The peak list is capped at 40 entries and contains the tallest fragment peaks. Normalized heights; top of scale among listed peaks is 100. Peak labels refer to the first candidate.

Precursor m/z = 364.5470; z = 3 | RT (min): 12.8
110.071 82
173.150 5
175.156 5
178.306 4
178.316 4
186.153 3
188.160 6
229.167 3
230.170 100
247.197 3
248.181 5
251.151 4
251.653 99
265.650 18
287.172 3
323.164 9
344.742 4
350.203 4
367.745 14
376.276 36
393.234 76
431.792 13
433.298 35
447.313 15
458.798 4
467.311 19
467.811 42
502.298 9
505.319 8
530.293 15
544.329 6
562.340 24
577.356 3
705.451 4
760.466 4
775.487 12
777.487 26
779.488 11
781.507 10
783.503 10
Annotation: 230.170 = intact tag, 376.276 = y1, 433.298 = y2, 530.293 = b4, 544.329 = y3-H2O, 562.340 = y3
Peptide call: (ac)-FIQVEGK(tmt)
Probability correct: 90%
Modified residues: acetylation on the N-terminus and a TMT 6/10/11-plex tag on K7
Elemental formula: C48[13C]4H83N10[15N]O14
Mass error: -3.1 ppm
Share of listed intensity explained: 29%
Protein match: RAB GTPase homolog A2D (RABA2D, A0A1P8B9N4)
Taxon: Arabidopsis thaliana
Measured neutral mass: 1090.619 Da
Order not fixed by the main ion series: F1-V4

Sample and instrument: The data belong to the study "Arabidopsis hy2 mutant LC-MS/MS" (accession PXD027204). Organism: Arabidopsis thaliana. The sample: strain: Col-4; material: seedlings; genotype: wild type; medium: half-strength Murashige and Skoog, 1% sucrose, agar; fraction: 5. enzyme=trypsin. Spectra from Orbitrap Fusion Lumos, fragmentation method HCD.